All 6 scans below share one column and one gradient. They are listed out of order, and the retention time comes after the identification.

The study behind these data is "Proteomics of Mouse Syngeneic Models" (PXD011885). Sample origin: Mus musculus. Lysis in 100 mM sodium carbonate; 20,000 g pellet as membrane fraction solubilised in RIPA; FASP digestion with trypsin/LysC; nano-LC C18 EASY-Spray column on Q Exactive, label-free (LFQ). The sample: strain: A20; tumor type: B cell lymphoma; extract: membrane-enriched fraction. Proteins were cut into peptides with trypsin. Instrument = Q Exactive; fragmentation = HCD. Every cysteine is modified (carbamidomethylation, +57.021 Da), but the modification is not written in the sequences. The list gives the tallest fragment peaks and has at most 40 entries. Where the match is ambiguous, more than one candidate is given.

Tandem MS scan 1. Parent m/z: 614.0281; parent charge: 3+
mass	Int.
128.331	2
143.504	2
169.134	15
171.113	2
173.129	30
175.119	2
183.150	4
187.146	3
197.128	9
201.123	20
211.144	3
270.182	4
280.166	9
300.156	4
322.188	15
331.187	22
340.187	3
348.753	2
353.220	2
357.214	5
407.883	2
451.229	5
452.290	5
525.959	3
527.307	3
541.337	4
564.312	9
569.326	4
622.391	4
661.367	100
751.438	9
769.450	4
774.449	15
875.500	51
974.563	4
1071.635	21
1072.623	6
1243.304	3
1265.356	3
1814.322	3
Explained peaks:
175.12 y1
322.19 y2
451.23 y3
564.31 y4
661.37 y5
331.19 y5²⁺
774.45 y6
875.50 y7
974.56 y8
1071.64 y9
201.12 b2
357.21 b4
769.45 b8
527.31 y9-H2O²⁺
452.29 b5-H2O
622.39 b7-H2O
751.44 b8-H2O
173.13 a2
169.13 internal PV-CO
171.11 internal GI
183.15 internal LP-CO
197.13 internal PV
211.14 internal LP
270.18 internal VGI
300.16 internal LGE
340.19 internal PLE
Sequences that fit:
1. TVVGILGEPVTLPLEFR (prob. 99%)
RT: 132.3 min

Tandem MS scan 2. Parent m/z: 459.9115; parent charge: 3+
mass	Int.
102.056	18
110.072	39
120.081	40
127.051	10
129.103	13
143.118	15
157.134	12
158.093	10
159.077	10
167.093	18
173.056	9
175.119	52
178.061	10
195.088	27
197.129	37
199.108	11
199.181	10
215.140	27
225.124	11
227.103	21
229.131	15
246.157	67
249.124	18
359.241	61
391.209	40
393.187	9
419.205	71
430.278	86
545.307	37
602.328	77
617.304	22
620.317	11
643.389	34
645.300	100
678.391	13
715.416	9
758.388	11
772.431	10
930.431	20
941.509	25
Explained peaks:
175.12 y1
246.16 y2
359.24 y3
430.28 y4
545.31 y5
602.33 y6
715.42 y7
941.51 y9
158.09 y1-NH3
229.13 y2-NH3
225.12 b2-H2O
419.21 b4-H2O
645.30 b6-H2O
758.39 b7-H2O
930.43 b9-H2O
102.06 a1
215.14 a2
167.09 internal GH-CO
173.06 internal GD
195.09 internal GH
199.11 internal PE-CO
227.10 internal PE
110.07 imm H
Sequences that fit:
1. ELGHPEIGDAIAR (prob. 99%)
RT: 61.9 min

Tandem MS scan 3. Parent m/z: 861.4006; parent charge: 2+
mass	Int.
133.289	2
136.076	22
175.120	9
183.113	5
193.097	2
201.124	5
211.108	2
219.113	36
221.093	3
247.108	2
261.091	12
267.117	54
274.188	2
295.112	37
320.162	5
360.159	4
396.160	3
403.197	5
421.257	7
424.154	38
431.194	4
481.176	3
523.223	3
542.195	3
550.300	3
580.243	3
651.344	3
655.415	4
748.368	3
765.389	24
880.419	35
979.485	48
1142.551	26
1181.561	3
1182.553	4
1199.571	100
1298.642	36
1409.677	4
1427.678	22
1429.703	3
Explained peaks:
175.12 y1
274.19 y2
421.26 y3
550.30 y4
651.34 y5
765.39 y6
880.42 y7
979.49 y8
1142.55 y9
1199.57 y10
1298.64 y11
1427.68 y12
295.11 b2
424.15 b3
523.22 b4
580.24 b5
748.37 y6-NH3
1181.56 y10-H2O
1182.55 y10-NH3
1409.68 y12-H2O
267.12 a2
396.16 a3
193.10 internal GY-CO
221.09 internal GY
261.09 internal ME
320.16 internal VGY
360.16 internal MEV
136.08 imm Y
Sequences that fit:
1. YMEVGYVDNTEFVR (prob. 99%)
RT: 91.3 min

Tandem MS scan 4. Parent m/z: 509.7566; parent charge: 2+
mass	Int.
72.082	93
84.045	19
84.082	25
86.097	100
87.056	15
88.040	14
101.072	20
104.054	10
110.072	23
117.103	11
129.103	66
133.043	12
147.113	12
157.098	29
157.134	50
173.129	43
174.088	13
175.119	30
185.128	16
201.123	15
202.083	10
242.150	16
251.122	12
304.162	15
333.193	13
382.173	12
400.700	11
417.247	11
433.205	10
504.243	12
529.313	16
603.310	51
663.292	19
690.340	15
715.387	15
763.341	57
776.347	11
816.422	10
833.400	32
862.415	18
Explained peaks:
175.12 y1
304.16 y2
417.25 y3
603.31 y5
763.34 y6
382.17 y6²⁺
862.42 y7
157.10 b2
129.10 a2
72.08 imm V
84.05 imm E-H2O
86.10 imm L/I
133.04 imm C(cam)
Sequences that fit:
1. GVVCGEIER (prob. 99%)
RT: 45.2 min

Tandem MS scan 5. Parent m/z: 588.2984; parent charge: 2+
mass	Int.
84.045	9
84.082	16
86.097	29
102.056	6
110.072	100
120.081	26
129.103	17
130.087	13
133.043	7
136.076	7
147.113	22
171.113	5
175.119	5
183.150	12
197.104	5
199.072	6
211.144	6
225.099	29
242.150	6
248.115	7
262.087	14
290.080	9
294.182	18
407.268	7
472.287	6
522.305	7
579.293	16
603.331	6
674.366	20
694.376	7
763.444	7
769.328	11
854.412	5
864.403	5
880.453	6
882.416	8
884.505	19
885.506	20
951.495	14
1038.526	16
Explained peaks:
147.11 y1
294.18 y2
407.27 y3
694.38 y6
880.45 y7
951.50 y8
1038.53 y9
225.10 b2
769.33 b7
882.42 b8
129.10 y1-H2O
130.09 y1-NH3
864.40 b8-H2O
197.10 a2
854.41 a8
579.29 precursor-H2O²⁺
84.05 imm E-H2O
84.08 imm K-NH3
86.10 imm L/I
102.06 imm E
110.07 imm H
120.08 imm F
Sequences that fit:
1. HSAWTGELFK (prob. 99%)
Probably co-isolated: CEPIAMTVPR/2 at m/z 587.29, with y1 175.12, b2 290.08, y4 472.29, y5 603.33, y6 674.37, y8 884.51
RT: 67.4 min

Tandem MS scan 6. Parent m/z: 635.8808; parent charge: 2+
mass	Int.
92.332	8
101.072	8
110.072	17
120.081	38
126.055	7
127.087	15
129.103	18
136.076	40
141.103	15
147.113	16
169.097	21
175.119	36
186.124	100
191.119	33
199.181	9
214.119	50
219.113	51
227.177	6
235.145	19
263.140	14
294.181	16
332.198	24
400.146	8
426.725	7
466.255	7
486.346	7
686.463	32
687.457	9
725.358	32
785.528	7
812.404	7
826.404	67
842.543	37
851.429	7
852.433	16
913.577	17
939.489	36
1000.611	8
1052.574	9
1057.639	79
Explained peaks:
175.12 y1
486.35 y4
686.46 y6
785.53 y7
842.54 y8
913.58 y9
1000.61 y10
1057.64 y11
214.12 b2
186.12 a2
Sequences that fit:
1. NVGSAGVTVVIVR (prob. 99%)
Probably co-isolated: AFIITGQTYTR/2 at m/z 635.85, with b2 219.11, b3 332.20, y6 725.36, y7 826.40, y8 939.49, y9 1052.57
RT: 73.4 min